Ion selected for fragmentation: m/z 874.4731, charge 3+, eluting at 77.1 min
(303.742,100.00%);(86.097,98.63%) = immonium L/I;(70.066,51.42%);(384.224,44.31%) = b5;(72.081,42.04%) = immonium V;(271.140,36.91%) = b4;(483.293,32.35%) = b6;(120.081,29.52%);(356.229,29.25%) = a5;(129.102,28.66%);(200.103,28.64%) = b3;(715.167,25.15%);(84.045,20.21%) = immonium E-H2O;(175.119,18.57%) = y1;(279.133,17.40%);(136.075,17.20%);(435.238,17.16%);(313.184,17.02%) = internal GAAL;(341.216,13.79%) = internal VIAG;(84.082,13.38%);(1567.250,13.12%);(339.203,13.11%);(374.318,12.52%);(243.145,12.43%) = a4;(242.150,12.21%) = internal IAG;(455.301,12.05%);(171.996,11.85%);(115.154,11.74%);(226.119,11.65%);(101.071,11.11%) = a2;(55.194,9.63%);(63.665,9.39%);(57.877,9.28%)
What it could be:
1. AGAALVIAGIM(+15.99)ADGQTVIENATHILR (60%)
Precursor neutral mass: 2620.397 Da

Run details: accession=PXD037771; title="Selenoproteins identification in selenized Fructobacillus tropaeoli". The sample under study is from Fructobacillus tropaeoli. The study examines how the lactic acid bacterium Fructobacillus tropaeoli CRL 2034 makes selenoproteins. Cells were grown with 0 or 5 ppm selenium, and their cell-free extracts were separated by size-exclusion chromatography with selenium detection by ICP-MS. The main selenium peak was then digested and analysed by shotgun proteomics. Sample conditions: strain: CRL 2034; material: cell-free extract; medium: MRSf; time: 24 h growth; extract: size-exclusion chromatography selenium peak fraction, trypsin digest. Protein digestion was performed with trypsin. Instrument: Q Exactive HF, HCD.